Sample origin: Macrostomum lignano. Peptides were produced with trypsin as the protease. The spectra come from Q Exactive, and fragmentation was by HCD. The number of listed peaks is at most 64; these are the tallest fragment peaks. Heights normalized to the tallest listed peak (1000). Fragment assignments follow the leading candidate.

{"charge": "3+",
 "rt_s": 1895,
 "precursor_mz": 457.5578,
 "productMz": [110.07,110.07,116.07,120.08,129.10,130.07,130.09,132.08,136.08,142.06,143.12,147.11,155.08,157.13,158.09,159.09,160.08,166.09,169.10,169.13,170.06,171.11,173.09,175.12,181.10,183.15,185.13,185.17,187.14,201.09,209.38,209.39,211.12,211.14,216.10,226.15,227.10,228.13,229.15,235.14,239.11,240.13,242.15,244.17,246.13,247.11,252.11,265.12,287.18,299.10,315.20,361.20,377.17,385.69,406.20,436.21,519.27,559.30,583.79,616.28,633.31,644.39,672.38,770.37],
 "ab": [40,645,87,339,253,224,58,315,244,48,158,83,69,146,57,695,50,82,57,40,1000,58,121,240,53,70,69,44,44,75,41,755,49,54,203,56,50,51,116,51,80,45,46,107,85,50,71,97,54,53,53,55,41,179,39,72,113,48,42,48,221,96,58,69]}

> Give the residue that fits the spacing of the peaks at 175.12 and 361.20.
Gap 186.08: tryptophan (W), residue mass 186.08.

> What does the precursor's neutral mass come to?
With 1.00728 as the proton mass, (m/z − 1.00728) × 3 = 1369.652 Da.

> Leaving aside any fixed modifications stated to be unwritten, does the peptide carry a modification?
No.

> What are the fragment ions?
175.12 y1
361.20 y2
519.27 y4
633.31 y5
770.37 y6
385.69 y6^2+
436.21 y7^2+
158.09 y1-17
616.28 y5-17
377.17 y6-17^2+
583.79 y10-18^2+
110.07 immonium H
159.09 immonium W

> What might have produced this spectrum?
WEALTHNSAWR
Chance of being right: 0.99
Other contenders: nothing close

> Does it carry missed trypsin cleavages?
No missed sites.